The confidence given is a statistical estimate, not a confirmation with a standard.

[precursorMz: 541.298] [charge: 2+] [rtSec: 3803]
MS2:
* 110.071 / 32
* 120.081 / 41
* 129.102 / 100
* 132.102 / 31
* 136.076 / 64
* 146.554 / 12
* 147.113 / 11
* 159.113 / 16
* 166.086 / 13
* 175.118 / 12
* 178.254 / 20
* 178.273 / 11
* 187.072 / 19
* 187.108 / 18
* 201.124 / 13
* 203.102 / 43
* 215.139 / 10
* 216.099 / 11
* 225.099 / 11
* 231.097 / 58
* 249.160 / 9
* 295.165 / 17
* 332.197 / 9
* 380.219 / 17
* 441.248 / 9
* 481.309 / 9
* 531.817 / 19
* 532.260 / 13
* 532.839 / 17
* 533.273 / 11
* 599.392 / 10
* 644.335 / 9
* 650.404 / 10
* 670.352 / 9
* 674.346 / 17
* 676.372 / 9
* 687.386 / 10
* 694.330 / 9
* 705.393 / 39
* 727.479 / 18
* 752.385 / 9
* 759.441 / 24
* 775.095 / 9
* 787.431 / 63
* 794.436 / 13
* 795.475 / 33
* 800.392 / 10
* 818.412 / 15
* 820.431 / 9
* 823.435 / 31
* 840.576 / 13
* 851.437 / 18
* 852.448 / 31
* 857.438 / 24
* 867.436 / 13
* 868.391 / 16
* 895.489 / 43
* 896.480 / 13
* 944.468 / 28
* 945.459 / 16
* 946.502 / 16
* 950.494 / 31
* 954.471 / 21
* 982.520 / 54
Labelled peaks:
- 132.102: y1 +L
- 295.165: y2 +Y
- 794.436: y6
- 895.489: y7 +T
- 982.520: y8 +S
- 187.108: b2 +VS
- 674.346: b6
- 787.431: b7 +L
- 950.494: b8 +Y
- 676.372: y5-NH3
- 159.113: a2
- 759.441: a7
- 136.076: imm Y
ID: VSTTRELYL
ID confidence: almost certain
PTMs: none
Formula: C48H80N12O16
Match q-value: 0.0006
Protein: Nuclear pore membrane glycoprotein 210 (NUP210, Q8TEM1)
Protein positions: 122-130

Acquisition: Source organism: Homo sapiens. The study profiles HLA class I and class II (HLA-DR) ligandomes of primary acute myeloid leukemia tumor samples and two AML cell lines to look for endogenous neoantigens from recurrent shared mutations such as NPM1. Thirteen patient PBMC samples were each measured three times with complementary acquisition methods on an Orbitrap Elite, and the cell lines were measured on a Fusion Lumos. These peptides were analyzed without prior protease digestion. MS2 fragmentation method: HCD.